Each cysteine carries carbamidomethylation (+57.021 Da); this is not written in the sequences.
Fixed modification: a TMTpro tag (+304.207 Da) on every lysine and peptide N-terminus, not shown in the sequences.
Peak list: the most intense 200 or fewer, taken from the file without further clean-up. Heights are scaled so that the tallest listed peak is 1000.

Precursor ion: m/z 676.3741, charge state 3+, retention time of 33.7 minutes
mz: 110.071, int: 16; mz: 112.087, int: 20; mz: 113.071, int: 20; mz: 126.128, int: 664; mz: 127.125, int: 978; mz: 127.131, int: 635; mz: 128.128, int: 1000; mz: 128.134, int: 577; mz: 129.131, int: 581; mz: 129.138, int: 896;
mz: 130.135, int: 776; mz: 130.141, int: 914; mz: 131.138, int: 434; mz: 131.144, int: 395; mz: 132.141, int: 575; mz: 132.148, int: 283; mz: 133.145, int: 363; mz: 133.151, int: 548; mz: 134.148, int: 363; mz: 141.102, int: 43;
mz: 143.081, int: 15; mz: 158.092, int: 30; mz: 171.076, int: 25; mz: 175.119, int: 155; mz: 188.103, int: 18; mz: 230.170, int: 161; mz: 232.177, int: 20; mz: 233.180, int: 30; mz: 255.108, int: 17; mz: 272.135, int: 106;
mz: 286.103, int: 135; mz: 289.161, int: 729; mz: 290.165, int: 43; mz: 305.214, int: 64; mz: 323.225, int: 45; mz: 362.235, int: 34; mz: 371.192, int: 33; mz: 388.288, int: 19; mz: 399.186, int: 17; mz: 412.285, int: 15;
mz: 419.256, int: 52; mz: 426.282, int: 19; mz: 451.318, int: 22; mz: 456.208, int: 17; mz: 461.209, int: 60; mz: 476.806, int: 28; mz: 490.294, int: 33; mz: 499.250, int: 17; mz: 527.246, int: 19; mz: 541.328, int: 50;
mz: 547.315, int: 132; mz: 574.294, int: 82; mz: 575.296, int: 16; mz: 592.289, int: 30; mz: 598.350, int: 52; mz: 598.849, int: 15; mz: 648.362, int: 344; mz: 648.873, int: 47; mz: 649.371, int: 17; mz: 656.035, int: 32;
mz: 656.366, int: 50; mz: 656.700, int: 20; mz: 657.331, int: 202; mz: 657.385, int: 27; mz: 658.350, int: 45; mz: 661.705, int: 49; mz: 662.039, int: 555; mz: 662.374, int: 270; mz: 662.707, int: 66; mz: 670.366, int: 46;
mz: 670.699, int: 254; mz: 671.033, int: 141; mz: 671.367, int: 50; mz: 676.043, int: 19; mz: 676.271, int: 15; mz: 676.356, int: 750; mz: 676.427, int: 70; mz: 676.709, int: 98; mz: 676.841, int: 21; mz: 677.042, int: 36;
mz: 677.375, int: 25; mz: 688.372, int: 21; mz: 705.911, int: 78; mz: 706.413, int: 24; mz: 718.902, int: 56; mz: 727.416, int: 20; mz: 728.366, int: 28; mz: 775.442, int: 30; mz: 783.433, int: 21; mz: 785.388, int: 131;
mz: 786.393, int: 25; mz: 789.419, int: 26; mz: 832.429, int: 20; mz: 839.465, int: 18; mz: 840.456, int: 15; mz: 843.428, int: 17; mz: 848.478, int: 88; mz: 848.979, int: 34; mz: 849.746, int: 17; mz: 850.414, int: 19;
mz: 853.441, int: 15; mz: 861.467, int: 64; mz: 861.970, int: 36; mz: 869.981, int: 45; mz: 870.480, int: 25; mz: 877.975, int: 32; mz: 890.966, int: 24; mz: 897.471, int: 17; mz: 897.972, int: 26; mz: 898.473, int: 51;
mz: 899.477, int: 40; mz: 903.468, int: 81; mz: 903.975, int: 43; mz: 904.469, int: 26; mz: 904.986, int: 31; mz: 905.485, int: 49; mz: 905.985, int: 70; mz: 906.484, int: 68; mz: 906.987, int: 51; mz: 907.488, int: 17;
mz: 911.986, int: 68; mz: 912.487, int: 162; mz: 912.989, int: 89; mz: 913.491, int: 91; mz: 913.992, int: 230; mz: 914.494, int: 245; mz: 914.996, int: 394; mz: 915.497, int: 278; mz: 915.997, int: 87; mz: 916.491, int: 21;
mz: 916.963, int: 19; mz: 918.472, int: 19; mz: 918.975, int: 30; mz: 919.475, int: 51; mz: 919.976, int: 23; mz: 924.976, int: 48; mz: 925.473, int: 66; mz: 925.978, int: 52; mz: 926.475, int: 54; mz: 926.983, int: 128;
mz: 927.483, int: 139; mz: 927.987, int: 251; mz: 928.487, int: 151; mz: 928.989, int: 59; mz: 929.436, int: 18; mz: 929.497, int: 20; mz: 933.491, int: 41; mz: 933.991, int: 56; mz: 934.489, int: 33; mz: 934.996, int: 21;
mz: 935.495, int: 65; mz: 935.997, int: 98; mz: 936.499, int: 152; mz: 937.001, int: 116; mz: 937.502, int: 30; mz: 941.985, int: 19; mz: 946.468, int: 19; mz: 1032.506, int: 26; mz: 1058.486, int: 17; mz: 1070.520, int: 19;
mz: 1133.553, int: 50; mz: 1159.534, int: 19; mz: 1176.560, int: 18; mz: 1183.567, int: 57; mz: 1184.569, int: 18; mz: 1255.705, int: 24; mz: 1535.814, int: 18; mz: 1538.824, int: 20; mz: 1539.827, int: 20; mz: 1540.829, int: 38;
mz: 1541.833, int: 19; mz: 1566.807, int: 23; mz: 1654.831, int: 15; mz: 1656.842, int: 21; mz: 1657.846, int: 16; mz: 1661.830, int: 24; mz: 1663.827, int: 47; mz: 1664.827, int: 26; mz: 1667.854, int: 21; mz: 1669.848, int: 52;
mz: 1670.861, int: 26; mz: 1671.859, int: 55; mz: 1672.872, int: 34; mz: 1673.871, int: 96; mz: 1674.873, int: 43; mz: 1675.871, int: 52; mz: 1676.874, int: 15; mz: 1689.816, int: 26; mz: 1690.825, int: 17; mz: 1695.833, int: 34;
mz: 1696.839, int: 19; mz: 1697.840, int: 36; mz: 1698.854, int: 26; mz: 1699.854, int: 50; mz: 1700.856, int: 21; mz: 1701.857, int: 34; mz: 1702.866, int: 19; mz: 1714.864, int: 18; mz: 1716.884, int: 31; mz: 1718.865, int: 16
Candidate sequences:
1. NKTENTR[Deamidated]LGDNR (85%)
2. anything else (15%)
Modified residues: citrullination on R7
Elemental formula: C71[13C]14H145N23[15N]4O29
Calculated mass: 2026.1053 Da
Precursor error: -2.4 ppm
Bonds covered: 10 of 11
Protein: Filaggrin (FLG, P20930)
Observed mass: 2026.100 Da
Assigned peaks:
112.09	imm. R-NH3
126.13	reporter ion
127.13	reporter ion
127.13	reporter ion
128.13	reporter ion
128.13	reporter ion
129.13	reporter ion
129.14	reporter ion
130.14	reporter ion
130.14	reporter ion
131.14	reporter ion
131.14	reporter ion
132.14	reporter ion
132.15	reporter ion
133.15	reporter ion
133.15	reporter ion
134.15	reporter ion
158.09	y1-NH3
175.12	y1
272.14	y2-NH3
289.16	y2
290.17	y2 iso1
305.21	cleaved tag
419.26	b1
426.28	b2 2+
461.21	y4
476.81	b3 2+
541.33	b4 2+
574.29	y5
575.30	y5 iso1
598.35	b5 2+
598.85	b5 2+ iso1
648.87	b6 2+
649.37	b6 2+ iso1
670.37	prec-H2O 3+
670.70	prec-NH3 3+
671.03	prec-NH3 3+ iso1
671.37	prec-NH3 3+ iso2
718.90	b7-NH3 2+
727.42	b7 2+
775.44	b8-NH3 2+
832.43	y7
861.47	b10-NH3 2+
861.97	b10-NH3 2+ iso1
869.98	b10 2+
870.48	b10 2+ iso1
929.44	y8-NH3
946.47	y8
1058.49	y9-NH3
1159.53	y10-NH3
1176.56	y10

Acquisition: The sample was taken from Homo sapiens. The protease used was trypsin. The mass spectrometer used was Orbitrap Exploris 480, with HCD as the fragmentation method.